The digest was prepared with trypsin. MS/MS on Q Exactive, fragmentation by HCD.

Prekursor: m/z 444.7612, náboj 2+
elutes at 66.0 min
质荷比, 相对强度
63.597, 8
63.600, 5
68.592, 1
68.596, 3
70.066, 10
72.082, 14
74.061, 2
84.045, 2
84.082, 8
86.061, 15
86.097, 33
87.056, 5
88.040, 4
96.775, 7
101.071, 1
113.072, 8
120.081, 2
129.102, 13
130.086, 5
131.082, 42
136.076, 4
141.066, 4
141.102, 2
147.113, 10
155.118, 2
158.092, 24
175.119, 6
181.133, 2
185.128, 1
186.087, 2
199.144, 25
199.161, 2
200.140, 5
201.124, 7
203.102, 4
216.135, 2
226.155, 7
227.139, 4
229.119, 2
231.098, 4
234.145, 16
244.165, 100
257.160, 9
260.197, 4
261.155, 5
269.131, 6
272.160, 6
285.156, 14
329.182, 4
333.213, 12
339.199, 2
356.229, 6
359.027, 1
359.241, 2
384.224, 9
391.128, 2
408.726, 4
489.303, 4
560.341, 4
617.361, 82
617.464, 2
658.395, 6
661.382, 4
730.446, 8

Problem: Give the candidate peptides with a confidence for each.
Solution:
* (cam)-TIGAGVVSK - 85%

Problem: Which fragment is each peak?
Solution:
72.08: immonium V
74.06: immonium T
84.08: immonium K-NH3
86.10: immonium L/I
129.10: y1-H2O
130.09: y1-NH3
131.08: a1
147.11: y1
186.09: GAG internal
199.14: VV internal
216.14: y2-H2O
234.15: y2
244.17: a2
272.16: b2
285.16: GAGV internal
329.18: b3
333.21: y3
489.30: y5
560.34: y6
617.36: y7
730.45: y8

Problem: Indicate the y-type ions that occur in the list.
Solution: y1, y2, y3, y5, y6, y7 and y8.